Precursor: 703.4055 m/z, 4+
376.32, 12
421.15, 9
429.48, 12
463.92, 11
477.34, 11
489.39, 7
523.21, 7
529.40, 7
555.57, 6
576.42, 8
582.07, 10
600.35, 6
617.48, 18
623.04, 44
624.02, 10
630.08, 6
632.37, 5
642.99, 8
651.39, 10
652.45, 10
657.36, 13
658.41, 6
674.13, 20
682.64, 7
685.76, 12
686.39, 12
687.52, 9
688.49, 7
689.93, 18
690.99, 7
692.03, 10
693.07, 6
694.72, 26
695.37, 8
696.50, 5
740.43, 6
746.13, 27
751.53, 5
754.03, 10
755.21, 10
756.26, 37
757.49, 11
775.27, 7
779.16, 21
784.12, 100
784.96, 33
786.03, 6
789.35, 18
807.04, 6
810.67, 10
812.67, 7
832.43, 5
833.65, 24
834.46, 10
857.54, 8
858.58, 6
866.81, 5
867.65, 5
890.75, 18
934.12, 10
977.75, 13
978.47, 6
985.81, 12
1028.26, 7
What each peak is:
m/z 376.32: y(1)
m/z 477.34: y(2)
m/z 529.40: b(3)
m/z 576.42: y(3)
m/z 582.07: y(8)++
m/z 600.35: b(4)
m/z 623.04: b(11)++
m/z 651.39: b(12)++
m/z 657.36: b(5)
m/z 658.41: b(5) iso1
m/z 674.13: y(10)++
m/z 756.26: b(6)
m/z 784.12: y(12)++
m/z 789.35: b(14)++
m/z 833.65: y(13)++
m/z 857.54: b(7)
m/z 890.75: y(14)++
m/z 934.12: y(15)++
m/z 977.75: y(16)++
m/z 985.81: b(18)++
m/z 1028.26: y(17)++
Top candidate: [TMT6plex]-ISVAGVTSSNVGYLAHAIHQVTK[TMT6plex] (0.99)
Modified residues: a TMT 6/10/11-plex tag on the N-terminus and a TMT 6/10/11-plex tag on K23 | Precursor error: +2.6 ppm | Cleavages seen: 17 of 22 | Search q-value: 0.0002 | Source protein: Aspartate aminotransferase, mitochondrial (GOT2, P00505) | Location: 408-430 | Precursor neutral mass: 2809.593 Da | Residues whose order the peaks leave open: I1-V3, H16-I18, H19-Q20

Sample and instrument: Species: Homo sapiens. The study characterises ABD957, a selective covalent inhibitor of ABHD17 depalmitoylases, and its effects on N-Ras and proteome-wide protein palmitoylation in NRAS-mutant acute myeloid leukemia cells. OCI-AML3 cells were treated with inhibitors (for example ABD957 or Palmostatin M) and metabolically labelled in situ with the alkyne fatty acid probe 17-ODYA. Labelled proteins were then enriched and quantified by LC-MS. Conditions of this sample: strain: OCI-AML3; material: cells. Proteolysis was carried out with trypsin. Peptides were fragmented with CID. Fragments were measured at unit resolution, so match them within 0.5 m/z.